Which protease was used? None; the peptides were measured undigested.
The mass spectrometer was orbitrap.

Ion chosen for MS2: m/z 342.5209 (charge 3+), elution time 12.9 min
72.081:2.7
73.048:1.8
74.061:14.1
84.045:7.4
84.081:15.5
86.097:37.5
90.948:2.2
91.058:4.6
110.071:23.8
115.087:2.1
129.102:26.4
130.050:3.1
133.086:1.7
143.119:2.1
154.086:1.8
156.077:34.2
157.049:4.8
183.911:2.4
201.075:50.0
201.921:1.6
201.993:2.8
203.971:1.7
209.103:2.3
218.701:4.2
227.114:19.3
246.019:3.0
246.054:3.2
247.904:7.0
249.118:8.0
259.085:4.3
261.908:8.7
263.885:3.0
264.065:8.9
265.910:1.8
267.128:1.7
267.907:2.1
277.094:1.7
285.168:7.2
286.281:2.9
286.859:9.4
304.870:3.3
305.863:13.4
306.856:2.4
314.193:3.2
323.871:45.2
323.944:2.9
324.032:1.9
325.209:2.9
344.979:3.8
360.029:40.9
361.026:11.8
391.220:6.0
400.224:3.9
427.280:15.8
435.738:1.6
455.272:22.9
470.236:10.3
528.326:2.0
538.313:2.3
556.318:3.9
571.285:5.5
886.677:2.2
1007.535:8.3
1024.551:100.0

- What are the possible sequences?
  RQGLTKDAH
Assignment confidence: 0.99

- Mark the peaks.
  Imm-T (74.061); Imm-Q-NH3 (84.045); Imm-K-NH3 (84.081); Imm-L/I (86.097); Imm-H (110.071); y1 (156.077); y2-H2O (209.103); y2 (227.114); b2 (285.168); a3 (314.193); b7-H2O 2+ (391.220); b7 2+ (400.224); a4 (427.280); b8 2+ (435.738); b4 (455.272); y4 (470.236); a5 (528.326); b5-H2O (538.313); b5 (556.318); y5 (571.285)

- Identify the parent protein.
  Eukaryotic translation initiation factor 3 subunit C-like protein (EIF3CL, B5ME19), residues 623 to 631 (not unique: other genes encoding it, 1).